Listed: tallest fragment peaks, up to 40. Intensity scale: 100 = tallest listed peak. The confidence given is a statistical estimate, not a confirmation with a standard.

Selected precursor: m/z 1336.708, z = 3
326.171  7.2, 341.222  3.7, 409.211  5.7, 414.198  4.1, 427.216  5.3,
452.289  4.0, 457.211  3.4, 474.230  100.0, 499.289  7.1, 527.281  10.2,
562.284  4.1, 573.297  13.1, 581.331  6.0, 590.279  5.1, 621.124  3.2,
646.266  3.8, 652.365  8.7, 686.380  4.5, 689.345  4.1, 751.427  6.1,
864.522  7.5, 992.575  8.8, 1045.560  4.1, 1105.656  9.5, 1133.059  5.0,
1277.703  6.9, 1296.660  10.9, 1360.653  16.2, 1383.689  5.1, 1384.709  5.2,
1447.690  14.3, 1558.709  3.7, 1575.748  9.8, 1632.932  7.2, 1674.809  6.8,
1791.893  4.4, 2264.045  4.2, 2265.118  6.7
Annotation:
474.230 → y4
1360.653 → y12
1447.690 → y13
573.297 → y5
1296.660 → y12-CH4SO
527.281 → b6
1575.748 → y14
652.365 → int(PQLLEA)
326.171 → int(PLD)
499.289 → a6
1277.703 → b13
1674.809 → y15
581.331 → int(PQLLE)
427.216 → int(PLDT)
590.279 → int(PLDTY)
1383.689 → y13-CH4SO
686.380 → y6
689.345 → int(PLDTYV)
414.198 → b5
1558.709 → y14-NH3
Sequence: ADGLGIPQLLEAVLQLLPLDTYVQSPAMVM(ox)ELVPSDR (weak); or ADGLGIPQLLEAVLQLLPLDTYVQSPAM(ox)VMELVPSDR (weak)
The site of the modification is ambiguous.
Source protein: Fucose mutarotase (FUOM, Q0P563) | Taxon: Bos taurus | Observed mass: 4007.102 Da

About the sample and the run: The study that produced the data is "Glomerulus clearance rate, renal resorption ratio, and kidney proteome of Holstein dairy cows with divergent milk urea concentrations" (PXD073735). The biological material was derived from Bos taurus. Recorded for this sample: strain: German Holstein; material: kidney cortex and medulla; medium: total mixed ration, 15% crude protein. Proteins were digested with trypsin. Mass spectrometer: Q Exactive HF.